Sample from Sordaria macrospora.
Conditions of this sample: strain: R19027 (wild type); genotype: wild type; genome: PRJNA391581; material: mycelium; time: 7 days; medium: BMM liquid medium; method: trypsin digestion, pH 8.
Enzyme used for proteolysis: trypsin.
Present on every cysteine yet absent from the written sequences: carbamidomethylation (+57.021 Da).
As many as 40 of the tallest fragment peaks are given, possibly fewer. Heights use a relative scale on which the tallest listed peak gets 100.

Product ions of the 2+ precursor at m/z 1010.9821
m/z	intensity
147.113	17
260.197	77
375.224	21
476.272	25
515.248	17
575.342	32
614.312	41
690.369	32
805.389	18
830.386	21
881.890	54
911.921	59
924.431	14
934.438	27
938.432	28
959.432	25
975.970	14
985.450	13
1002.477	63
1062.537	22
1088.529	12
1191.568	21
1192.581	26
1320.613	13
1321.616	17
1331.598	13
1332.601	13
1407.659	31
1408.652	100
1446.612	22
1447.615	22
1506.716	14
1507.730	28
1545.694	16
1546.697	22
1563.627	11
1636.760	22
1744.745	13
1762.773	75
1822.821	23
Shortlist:
  AKGEEVSEEKEDDVTDLK | 0.99
Precursor error: +0.6 ppm
Share of listed intensity explained: 60%
Cleavages seen: 13 of 17
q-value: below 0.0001
Taxon: Sordaria macrospora
Measured neutral mass: 2019.950 Da
Order not shown by the fragments: A1-E5
Fragment matches:
y2+ 260.197
parent-NH3++ 1002.477
b6+ 614.312
y6+ 690.369
y5+ 575.342
y12+ 1407.659
y8+ 934.438
y10+ M+1 1192.581
b9+ 959.432
y4+ 476.272
y9+ 1062.537
b13+ M+1 1447.615
b14+ M+1 1546.697
b13+ 1446.612
y10+ 1191.568
b8+ 830.386
y3+ 375.224
y7+ 805.389
b5+ 515.248
y11+ M+1 1321.616
y1+ 147.113
b14+ 1545.694
y13+ 1506.716
b12+ M+1 1332.601
b12+ 1331.598
b16-NH3+ 1744.745
y11+ 1320.613